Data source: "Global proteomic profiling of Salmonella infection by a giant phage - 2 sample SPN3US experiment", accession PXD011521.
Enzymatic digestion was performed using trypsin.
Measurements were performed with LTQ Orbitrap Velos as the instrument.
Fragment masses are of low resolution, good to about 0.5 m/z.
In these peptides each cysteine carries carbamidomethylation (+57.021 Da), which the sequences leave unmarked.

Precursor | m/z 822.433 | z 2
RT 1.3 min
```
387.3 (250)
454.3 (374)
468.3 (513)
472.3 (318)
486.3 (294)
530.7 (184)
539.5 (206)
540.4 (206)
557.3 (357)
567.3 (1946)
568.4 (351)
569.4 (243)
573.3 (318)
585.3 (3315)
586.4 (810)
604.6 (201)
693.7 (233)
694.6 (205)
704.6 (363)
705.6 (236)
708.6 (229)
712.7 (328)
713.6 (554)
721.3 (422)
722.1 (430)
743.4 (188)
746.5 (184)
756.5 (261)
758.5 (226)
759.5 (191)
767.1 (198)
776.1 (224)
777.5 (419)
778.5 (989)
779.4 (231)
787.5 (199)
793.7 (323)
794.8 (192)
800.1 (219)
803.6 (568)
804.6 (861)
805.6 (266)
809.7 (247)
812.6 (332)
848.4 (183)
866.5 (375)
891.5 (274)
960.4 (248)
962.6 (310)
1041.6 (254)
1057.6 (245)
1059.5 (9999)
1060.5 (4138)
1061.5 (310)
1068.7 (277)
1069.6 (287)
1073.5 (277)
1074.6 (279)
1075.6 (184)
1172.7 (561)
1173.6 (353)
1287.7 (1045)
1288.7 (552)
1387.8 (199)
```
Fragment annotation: y7 (778.5); y8 +L (891.5); y9 +A (962.6); y10 +P (1059.5); y11 +I (1172.7); y12 +D (1287.7); b5 (472.3); b6 +I (585.3); b9 +PAL (866.5); y5-NH3 (486.3); y10-H2O (1041.6); b5-H2O (454.3); b6-H2O (567.3); a6 (557.3); b6-H2O isotope (568.4); b6 isotope (586.4); y7 isotope (779.4); y10 isotope (1060.5); y11 isotope (1173.6); y12 isotope (1288.7)
Candidate peptides:
1. GTVVDIPALCDALATK (high)
Monoisotopic mass: 1642.8600 Da
Backbone bonds with an ion: 6 of 15
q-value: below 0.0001
Neutral mass: 1642.851 Da